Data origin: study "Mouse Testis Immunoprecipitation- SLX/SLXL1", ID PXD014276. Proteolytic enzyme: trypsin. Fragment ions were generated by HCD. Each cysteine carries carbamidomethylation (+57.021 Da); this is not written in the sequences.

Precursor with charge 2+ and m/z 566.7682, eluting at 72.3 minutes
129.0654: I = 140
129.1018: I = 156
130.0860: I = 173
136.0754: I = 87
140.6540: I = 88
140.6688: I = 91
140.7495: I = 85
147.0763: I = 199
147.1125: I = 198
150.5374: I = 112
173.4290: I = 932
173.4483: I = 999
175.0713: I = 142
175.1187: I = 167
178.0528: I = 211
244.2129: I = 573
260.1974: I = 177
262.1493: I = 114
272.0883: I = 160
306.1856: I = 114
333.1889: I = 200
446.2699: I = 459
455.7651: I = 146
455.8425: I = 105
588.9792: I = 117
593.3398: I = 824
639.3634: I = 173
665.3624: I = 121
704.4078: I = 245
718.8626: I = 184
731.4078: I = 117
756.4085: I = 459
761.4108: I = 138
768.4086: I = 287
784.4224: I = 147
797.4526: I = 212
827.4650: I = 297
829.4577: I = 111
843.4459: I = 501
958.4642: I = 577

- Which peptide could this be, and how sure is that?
  SSDSYFLASR
How sure: 99%
Other candidates: none found

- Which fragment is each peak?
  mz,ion
136.0754,imm. Y
147.0763,a2
175.0713,b2
175.1187,y1
262.1493,y2
272.0883,b3-H2O
333.1889,y3
446.2699,y4
593.3398,y5
756.4085,y6
843.4459,y7
958.4642,y8